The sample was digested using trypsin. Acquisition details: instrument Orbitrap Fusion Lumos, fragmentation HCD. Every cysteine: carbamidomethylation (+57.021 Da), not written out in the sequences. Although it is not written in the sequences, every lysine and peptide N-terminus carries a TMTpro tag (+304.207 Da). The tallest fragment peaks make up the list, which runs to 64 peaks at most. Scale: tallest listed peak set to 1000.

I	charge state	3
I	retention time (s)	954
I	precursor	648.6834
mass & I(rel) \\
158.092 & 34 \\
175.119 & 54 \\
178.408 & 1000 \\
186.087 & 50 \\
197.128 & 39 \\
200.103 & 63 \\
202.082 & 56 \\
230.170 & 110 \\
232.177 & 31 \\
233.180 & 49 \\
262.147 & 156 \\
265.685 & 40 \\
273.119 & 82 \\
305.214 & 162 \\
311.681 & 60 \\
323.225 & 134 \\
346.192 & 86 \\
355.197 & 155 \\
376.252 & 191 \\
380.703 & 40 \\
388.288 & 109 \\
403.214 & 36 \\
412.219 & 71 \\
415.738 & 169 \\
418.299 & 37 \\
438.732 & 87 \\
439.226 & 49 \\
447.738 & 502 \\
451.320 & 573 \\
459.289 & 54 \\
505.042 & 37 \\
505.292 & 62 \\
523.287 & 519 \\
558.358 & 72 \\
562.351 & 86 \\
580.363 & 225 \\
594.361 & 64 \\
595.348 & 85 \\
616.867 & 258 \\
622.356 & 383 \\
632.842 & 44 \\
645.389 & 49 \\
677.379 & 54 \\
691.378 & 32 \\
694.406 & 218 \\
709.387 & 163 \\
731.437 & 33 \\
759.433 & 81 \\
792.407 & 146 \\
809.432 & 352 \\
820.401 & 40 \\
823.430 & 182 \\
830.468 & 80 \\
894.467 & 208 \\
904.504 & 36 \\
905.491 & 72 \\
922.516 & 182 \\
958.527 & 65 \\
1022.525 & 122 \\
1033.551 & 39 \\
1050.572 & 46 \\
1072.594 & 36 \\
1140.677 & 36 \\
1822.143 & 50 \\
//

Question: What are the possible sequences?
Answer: AM(+15.99)VSNAQLDNEK
P(correct): 0.99
Other candidates: -

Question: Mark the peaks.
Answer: int(NA-CO) (158.09), int(NA) (186.09), int(AQ) (200.10), int(SN) (202.08), int(SNA) (273.12), tag ion (305.21), b1 (376.25), y1 (451.32), b2-CH4SO (459.29), b2 (523.29), b3-CH4SO (558.36), y2-H2O (562.35), y2 (580.36), a3 (594.36), b3 (622.36), b4-CH4SO (645.39), y3-NH3 (677.38), b4-H2O (691.38), y3 (694.41), b4 (709.39), b5-CH4SO (759.43), y4-NH3 (792.41), y4 (809.43), b5 (823.43), b6-CH4SO (830.47), b6 (894.47), y5-H2O (904.50), y5-NH3 (905.49), y5 (922.52), b7-CH4SO (958.53), b7 (1022.53), y6-NH3 (1033.55), y6 (1050.57)

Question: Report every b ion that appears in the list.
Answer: b1, b2, b3, b4, b5, b6 and b7.

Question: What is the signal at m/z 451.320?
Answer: The signal at m/z 451.320 is annotated y1: the last residue (K), charge 1+.

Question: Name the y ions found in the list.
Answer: y1, y2, y3, y4, y5 and y6.

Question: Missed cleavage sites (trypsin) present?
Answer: No missed sites.